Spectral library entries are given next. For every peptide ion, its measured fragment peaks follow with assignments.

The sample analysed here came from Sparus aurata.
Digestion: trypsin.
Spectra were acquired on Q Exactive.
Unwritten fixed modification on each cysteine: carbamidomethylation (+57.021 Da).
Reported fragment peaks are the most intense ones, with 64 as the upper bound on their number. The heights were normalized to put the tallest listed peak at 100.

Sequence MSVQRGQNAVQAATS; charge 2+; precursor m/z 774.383
117.618 [11]
143.081 [12] = int AA
145.097 [13] = int AT-CO
148.005 [11]
167.082 [10]
171.076 [11]
172.108 [11] = int QA-CO
173.091 [17] = int AT
183.076 [10]
187.107 [13] = int SV
189.087 [30] = y2-H2O
196.439 [13]
200.103 [30] = int QA
201.087 [10]
207.097 [42] = y2
214.105 [10]
217.081 [14]
219.079 [14] = b2
228.134 [17] = int VQ
242.113 [11]
243.398 [11]
244.129 [14] = int AAT
260.123 [22] = y3-H2O
271.139 [17] = int QAA
283.526 [11]
299.171 [24] = int AVQ
300.136 [12] = b3-H2O
313.148 [12]
331.159 [38] = y4-H2O
343.314 [11]
355.158 [16]
448.238 [12]
451.220 [13] = b8^2+
456.754 [10]
459.219 [25] = y5-H2O
464.228 [14]
472.739 [17]
486.737 [71] = b9^2+
522.272 [14]
527.269 [14] = b10-H2O^2+
536.271 [28] = b10^2+
544.510 [10]
544.785 [14]
569.257 [13]
600.299 [25] = b11^2+
602.307 [20] = b5
635.819 [25] = b12^2+
754.391 [15]
787.388 [28] = b7
841.420 [14]
843.898 [12]
901.426 [24] = b8
944.467 [24] = a9
972.464 [37] = b9
993.667 [12]
1016.403 [12]
1043.542 [49] = a10
1071.532 [100] = b10
1182.001 [12]
1199.595 [46] = b11
1242.627 [15] = a12
1243.624 [18] = a12 M+1
1270.627 [15] = b12
1341.656 [18] = b13
Reliability: 0.99

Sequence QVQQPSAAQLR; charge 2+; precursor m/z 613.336
86.097 [45] = imm. L/I
87.309 [5]
92.655 [22]
94.341 [5]
101.071 [27] = a1
102.055 [6]
110.072 [10]
120.081 [14]
129.102 [14]
130.086 [10]
136.075 [40]
139.094 [5]
147.113 [16]
160.440 [6]
163.865 [6]
173.128 [15]
175.119 [20] = y1
182.129 [10]
183.112 [16]
187.144 [18]
200.139 [27] = a2
201.123 [9]
210.124 [10] = b2-H2O
211.107 [13] = b2-NH3
228.134 [14] = b2
240.097 [8]
249.159 [71]
257.123 [13] = int QQ
277.154 [52]
314.206 [6]
338.182 [11] = b3-H2O
339.166 [21] = b3-NH3
348.190 [8]
413.911 [7]
428.288 [6]
439.207 [19]
487.298 [9] = y4
520.296 [6]
595.817 [10]
604.330 [23] = parent-H2O^2+
629.325 [7]
645.363 [8] = y6
687.348 [6]
708.393 [7]
716.356 [10]
742.419 [100] = y7
780.353 [8]
785.776 [7]
801.349 [15]
807.472 [6]
813.409 [20]
853.448 [7] = y8-NH3
870.474 [18] = y8
877.406 [19]
884.432 [6]
914.437 [13]
948.442 [15]
980.520 [7] = y9-H2O
981.517 [9] = y9-NH3
998.537 [26] = y9
1013.522 [10]
Reliability: 0.99

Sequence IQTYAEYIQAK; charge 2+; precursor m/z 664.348
101.071 [39] = imm. Q
102.055 [18] = imm. E
104.053 [8]
110.071 [59]
120.080 [58]
129.102 [54] = y1-H2O
130.086 [18] = y1-NH3
131.117 [33]
136.075 [51] = imm. Y
147.112 [35] = y1
171.112 [12]
173.091 [8]
175.118 [28]
177.101 [9]
186.086 [7]
187.143 [7]
201.086 [11]
201.122 [9] = y2-NH3
203.117 [27]
215.138 [9]
218.149 [10] = y2
219.112 [9]
221.127 [100]
225.122 [19] = b2-NH3
226.154 [7]
235.143 [7]
242.148 [38] = b2
244.164 [40]
249.122 [37]
251.120 [26]
251.149 [17]
261.133 [7]
262.138 [8]
267.116 [7]
276.133 [8]
279.115 [11]
279.144 [44]
320.159 [9]
325.185 [8] = b3-H2O
329.180 [11] = y3-NH3
343.195 [8] = b3
346.206 [13] = y3
364.148 [9] = int YAE
410.183 [12]
459.290 [10] = y4
622.352 [10] = y5
640.288 [8]
654.797 [8]
732.349 [8]
739.336 [21]
751.393 [9] = y6
755.374 [15]
814.334 [8]
822.430 [16] = y7
879.415 [17]
886.414 [13]
916.420 [11]
951.394 [8]
985.495 [12] = y8
1008.458 [12]
1047.459 [7]
1049.476 [25]
1079.495 [24]
1086.540 [29] = y9
Reliability: 0.99